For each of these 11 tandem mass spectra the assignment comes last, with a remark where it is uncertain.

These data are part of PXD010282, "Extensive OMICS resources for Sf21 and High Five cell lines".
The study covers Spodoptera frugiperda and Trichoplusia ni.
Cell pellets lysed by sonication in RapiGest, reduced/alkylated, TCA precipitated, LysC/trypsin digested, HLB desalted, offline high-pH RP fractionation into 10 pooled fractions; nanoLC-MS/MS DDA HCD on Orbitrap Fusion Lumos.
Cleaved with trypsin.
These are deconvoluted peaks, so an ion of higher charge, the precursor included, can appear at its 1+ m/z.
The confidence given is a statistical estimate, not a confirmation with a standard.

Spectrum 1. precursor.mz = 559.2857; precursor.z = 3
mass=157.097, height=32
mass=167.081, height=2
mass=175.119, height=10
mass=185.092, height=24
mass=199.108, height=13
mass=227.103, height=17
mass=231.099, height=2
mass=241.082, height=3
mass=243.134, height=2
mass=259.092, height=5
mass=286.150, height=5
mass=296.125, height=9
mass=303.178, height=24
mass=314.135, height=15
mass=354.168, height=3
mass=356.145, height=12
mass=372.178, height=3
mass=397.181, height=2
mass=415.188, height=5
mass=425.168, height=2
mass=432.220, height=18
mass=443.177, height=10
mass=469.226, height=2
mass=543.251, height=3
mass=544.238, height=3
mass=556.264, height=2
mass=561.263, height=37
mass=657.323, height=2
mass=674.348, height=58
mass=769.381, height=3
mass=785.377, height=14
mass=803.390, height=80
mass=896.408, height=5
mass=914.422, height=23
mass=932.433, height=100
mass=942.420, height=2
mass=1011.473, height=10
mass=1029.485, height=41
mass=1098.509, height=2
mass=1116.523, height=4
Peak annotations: 175.119: y1 +R, 303.178: y2 +Q, 286.150: b2 +ER, 657.323: b6, 785.377: b7 +Q, 932.433: b8 +M(ox), 1029.485: b9 +P, 914.422: b8-H2O, 1011.473: b9-H2O
Interpretation: ERGTNVQM(ox)PQSKQR with an M+1 precursor (0.65)

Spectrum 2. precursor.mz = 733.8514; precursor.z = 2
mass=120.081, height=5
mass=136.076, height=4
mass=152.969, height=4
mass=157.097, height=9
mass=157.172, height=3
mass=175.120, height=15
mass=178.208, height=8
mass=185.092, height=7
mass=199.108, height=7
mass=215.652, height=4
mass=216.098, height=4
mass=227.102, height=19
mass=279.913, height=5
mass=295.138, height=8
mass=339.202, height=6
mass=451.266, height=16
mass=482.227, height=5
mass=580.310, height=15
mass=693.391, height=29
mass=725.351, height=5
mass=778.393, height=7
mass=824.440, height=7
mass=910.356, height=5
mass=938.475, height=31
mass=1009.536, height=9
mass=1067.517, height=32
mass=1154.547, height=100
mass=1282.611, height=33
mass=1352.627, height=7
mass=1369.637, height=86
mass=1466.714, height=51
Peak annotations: 175.120: y1 +R, 451.266: y3 +YL, 580.310: y4 +E, 693.391: y5 +L, 824.440: y6 +M, 938.475: y7 +N, 1067.517: y8 +E, 1154.547: y9 +S, 1282.611: y10 +Q, 1369.637: y11 +S, 185.092: b2 +PS, 295.138: b3-H2O, 157.097: a2, 216.098: int SQ, 136.076: immonium Y
Interpretation: PSQSENMLEYLR (0.99)
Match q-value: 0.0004

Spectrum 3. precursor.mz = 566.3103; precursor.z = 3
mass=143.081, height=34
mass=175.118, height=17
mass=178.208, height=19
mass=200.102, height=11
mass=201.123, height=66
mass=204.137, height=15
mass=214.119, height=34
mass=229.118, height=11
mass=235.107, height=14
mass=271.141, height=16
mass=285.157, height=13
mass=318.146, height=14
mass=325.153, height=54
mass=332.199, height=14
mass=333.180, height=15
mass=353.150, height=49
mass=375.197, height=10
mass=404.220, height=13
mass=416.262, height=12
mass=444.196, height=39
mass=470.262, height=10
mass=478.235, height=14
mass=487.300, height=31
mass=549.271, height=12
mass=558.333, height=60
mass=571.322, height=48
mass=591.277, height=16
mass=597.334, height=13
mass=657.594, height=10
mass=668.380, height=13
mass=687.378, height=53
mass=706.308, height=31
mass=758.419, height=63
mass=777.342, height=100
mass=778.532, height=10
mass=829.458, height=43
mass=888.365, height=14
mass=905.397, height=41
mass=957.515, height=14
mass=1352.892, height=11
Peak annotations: 175.118: y1 +R, 416.262: y3 +LQ, 487.300: y4 +A, 558.333: y5 +A, 687.378: y6 +E, 758.419: y7 +A, 829.458: y8 +A, 957.515: y9 +Q, 143.081: b2 +AA, 214.119: b3 +A, 597.334: b7, 668.380: b8 +A, 470.262: y9-H2O++, 271.141: int AAQ
Interpretation: AAALAAQAAQAAEAALQR with an M+1 precursor (0.99)
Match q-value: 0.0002 | Protein's organism: Trichoplusia ni

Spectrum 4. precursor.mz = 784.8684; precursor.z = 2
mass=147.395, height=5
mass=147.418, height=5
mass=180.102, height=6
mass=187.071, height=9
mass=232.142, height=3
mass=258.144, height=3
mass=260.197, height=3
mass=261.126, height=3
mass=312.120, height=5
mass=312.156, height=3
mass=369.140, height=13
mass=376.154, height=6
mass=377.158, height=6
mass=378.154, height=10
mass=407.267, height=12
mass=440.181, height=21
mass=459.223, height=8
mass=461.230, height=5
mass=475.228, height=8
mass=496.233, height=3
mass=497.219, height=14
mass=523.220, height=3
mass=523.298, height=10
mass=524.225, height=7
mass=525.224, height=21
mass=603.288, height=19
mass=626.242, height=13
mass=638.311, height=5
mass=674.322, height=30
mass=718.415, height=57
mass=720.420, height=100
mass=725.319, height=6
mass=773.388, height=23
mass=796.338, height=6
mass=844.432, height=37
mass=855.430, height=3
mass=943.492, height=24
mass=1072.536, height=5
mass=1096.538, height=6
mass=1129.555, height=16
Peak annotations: 232.142: y2 +GR, 475.228: y5 +GGE, 603.288: y7 +GA, 674.322: y8 +A, 773.388: y9 +V, 844.432: y10 +A, 943.492: y11 +V, 1072.536: y12 +E, 1129.555: y13 +G, 312.120: b3 +(pyro)-EAE, 369.140: b4 +G, 440.181: b5 +A, 626.242: b7 +GE, 725.319: b8 +V, 796.338: b9 +A, 187.071: int EG
Interpretation: (pyro)-EAEGAGEVAVAGAGGEGR (0.75)

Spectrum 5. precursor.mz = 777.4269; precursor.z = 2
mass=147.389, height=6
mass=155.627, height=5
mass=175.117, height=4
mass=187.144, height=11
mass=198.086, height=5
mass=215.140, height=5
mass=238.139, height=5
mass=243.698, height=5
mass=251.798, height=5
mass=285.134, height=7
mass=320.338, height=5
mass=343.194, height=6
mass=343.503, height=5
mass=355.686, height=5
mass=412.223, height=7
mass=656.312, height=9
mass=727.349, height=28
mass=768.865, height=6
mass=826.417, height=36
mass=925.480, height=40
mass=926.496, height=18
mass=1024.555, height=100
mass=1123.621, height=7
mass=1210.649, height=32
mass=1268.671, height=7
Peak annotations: 175.117: y1 +R, 656.312: y6, 727.349: y7 +A, 826.417: y8 +V, 925.480: y9 +V, 1024.555: y10 +V, 1123.621: y11 +V, 1210.649: y12 +S, 215.140: b2 +TL, 343.194: b3 +Q, 412.223: b4-H2O, 187.144: a2
Interpretation: TLQSVVVVAGSHAER with an M+1 precursor (0.99)
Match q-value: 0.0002 | Protein's organism: Trichoplusia ni

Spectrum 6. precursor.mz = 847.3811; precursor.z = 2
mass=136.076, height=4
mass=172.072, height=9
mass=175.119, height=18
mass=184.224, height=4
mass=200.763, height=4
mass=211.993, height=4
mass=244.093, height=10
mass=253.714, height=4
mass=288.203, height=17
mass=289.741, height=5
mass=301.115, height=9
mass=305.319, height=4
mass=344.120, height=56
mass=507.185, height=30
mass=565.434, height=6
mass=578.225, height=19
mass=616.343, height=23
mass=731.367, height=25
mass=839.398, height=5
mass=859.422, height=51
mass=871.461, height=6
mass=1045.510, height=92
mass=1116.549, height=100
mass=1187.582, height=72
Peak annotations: 175.119: y1 +R, 288.203: y2 +I, 616.343: y5 +AQE, 731.367: y6 +D, 859.422: y7 +Q, 1045.510: y8 +W, 1116.549: y9 +A, 1187.582: y10 +A, 172.072: b2 +(carb)-GA, 344.120: b4 +GD, 507.185: b5 +Y, 578.225: b6 +A, 244.093: int QD, 136.076: immonium Y
Interpretation: (carb)-GAGDYAAWQDAQEIR (0.90)
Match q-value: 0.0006 | Protein's organism: Trichoplusia ni

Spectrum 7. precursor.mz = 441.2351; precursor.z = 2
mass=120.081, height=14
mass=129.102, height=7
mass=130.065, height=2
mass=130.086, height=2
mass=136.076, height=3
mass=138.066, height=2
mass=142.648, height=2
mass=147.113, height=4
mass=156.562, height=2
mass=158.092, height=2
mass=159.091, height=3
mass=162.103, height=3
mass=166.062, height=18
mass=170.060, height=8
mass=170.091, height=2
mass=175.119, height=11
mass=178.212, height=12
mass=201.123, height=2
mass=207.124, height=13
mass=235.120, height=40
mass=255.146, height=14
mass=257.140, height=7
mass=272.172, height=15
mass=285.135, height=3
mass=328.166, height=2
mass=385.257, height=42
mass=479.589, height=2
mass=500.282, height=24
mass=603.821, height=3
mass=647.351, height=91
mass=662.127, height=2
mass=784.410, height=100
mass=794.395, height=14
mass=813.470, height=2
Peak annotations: 175.119: y1 +R, 272.172: y2 +P, 385.257: y3 +L, 500.282: y4 +D, 647.351: y5 +F, 784.410: y6 +H, 235.120: b2 +PH, 158.092: y1-NH3, 255.146: y2-NH3, 207.124: a2, 257.140: int HF-CO, 285.135: int HF, 120.081: immonium F
Interpretation: PHFDLPR (0.99)
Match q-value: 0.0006

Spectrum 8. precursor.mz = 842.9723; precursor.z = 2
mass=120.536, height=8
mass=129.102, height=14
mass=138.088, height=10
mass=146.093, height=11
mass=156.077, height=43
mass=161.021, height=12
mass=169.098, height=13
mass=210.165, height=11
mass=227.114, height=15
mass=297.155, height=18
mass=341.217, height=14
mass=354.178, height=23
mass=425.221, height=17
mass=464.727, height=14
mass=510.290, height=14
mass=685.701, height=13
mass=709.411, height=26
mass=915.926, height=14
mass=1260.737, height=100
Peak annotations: 156.077: y1 +H, 227.114: y2 +A, 709.411: y8, 1260.737: y13, 169.098: b2 +AP, 297.155: b3 +Q, 425.221: b4 +Q, 341.217: int GLAV, 354.178: int PQQ
Interpretation: APQQPDLLLGLAVAAAH (0.90)
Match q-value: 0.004 | Protein's organism: Trichoplusia ni

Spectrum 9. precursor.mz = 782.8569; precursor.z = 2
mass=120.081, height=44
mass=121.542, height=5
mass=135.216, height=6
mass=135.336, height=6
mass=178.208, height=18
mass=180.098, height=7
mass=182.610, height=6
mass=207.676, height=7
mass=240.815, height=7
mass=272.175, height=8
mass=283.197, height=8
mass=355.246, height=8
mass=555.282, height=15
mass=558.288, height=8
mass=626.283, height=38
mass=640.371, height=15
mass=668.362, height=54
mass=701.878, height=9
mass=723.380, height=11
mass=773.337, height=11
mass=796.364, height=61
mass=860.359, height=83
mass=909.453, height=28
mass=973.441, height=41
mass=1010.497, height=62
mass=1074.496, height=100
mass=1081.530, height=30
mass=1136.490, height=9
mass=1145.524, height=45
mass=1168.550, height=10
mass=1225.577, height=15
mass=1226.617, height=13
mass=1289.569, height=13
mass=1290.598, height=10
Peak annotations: 773.337: y7, 860.359: y8 +S, 973.441: y9 +L, 1074.496: y10 +T, 1145.524: y11 +A, 1289.569: y13 +GS, 120.081: immonium F
Interpretation: AGFGSATLSM(diox)GYSGAR (0.40)

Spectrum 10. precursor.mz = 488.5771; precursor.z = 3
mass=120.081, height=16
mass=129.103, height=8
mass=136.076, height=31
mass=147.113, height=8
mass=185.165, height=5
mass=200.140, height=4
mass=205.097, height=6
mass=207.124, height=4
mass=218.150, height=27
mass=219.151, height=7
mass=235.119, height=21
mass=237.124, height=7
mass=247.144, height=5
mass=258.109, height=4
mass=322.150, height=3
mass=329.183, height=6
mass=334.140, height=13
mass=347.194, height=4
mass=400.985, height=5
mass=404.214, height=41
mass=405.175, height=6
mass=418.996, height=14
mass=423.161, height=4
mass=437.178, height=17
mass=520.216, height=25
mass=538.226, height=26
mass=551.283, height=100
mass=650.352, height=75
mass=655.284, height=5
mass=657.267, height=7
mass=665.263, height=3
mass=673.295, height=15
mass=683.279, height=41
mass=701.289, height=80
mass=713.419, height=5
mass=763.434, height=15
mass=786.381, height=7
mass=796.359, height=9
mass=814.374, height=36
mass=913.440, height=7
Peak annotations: 147.113: y1 +K, 218.150: y2 +A, 347.194: y3 +E, 404.214: y4 +G, 551.283: y5 +F, 650.352: y6 +V, 763.434: y7 +I, 235.119: b2 +PH, 322.150: b3 +S, 437.178: b4 +D, 538.226: b5 +T, 701.289: b6 +Y, 814.374: b7 +I, 913.440: b8 +V, 129.103: y1-H2O, 200.140: y2-H2O, 329.183: y3-H2O, 520.216: b5-H2O, 683.279: b6-H2O, 796.359: b7-H2O, 207.124: a2, 673.295: a6, 786.381: a7, 205.097: int FG, 219.151: int VF-CO, 247.144: int VF, 258.109: int GEA, 334.140: int FGE, 405.175: int FGEA, 120.081: immonium F, 136.076: immonium Y
Interpretation: PHSDTYIVFGEAK (0.98)
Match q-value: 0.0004

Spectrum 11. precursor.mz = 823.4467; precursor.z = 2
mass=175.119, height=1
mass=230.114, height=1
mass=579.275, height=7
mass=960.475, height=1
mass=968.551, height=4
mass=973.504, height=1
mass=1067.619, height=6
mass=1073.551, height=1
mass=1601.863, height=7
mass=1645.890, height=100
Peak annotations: 175.119: y1 +R, 968.551: y9, 1067.619: y10 +V, 230.114: b3 +TGA, 579.275: b6 +IVD(na), 1645.890: prec
Interpretation: TGAIVDVPVGEQLLGR + a sodium ion in place of a proton (+21.982 Da) (site open) (0.40)